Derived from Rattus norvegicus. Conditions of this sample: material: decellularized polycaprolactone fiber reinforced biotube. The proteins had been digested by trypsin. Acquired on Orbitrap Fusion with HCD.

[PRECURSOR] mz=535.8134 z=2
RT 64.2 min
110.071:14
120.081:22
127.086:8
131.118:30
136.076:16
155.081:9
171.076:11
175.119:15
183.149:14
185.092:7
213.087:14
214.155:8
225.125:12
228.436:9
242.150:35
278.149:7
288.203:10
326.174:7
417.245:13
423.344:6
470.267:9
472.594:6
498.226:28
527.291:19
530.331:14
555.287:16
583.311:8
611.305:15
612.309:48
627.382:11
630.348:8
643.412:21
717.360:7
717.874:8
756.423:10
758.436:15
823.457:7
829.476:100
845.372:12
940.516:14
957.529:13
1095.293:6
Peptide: LQADLLELR - 0.99
PTMs: none; Formula: C47H83N13O15; Intensity explained: 42%; Backbone bonds with an ion: 8 of 8; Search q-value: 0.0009; Source protein: peptidylprolyl isomerase (Fkbp15, A0A8I6A7U0); Protein positions: 690-698; Taxon: Rattus norvegicus; Precursor neutral mass: 1069.612 Da
Peak assignments:
y7: 829.476
b2: 242.150
y5: 643.412
y6: 758.436
y1: 175.119
y8-NH3: 940.516
y4: 530.331
y3: 417.245
y8: 957.529
b2-NH3: 225.125
y2: 288.203
y8-H2O²⁺: 470.267
a2: 214.155